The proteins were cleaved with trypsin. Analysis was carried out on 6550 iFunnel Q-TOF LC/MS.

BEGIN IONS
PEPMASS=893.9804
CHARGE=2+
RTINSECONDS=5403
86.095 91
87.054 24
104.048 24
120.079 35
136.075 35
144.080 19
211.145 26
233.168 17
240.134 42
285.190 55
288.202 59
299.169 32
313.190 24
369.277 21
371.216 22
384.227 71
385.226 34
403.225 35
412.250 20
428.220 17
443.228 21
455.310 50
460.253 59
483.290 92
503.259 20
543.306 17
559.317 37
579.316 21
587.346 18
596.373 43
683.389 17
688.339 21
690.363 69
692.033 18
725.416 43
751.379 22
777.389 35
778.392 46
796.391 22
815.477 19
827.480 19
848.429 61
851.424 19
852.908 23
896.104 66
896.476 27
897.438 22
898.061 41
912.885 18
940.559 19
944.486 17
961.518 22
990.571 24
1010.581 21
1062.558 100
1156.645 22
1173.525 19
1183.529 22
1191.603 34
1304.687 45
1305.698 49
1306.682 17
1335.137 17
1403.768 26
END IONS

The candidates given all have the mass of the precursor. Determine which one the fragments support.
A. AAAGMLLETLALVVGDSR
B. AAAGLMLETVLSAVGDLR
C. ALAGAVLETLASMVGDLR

C

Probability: 99%
Interpreted peaks: imm(L/I) 86.095 | a4 285.190 | y2 288.202 | internal AGAV 299.169 | b4 313.190 | b5 384.227 | y3-H2O 385.226 | y3 403.225 | y4-NH3 443.228 | y4 460.253 | b6 483.290 | y5 559.317 | b7 596.373 | y6 690.363 | b8 725.416 | y7 777.389 | y8 848.429 | y9-NH3 944.486 | y9 961.518 | b11 1010.581 | y10 1062.558 | y11 1191.603 | y12 1304.687 | y12 iso1 1305.698 | y13 1403.768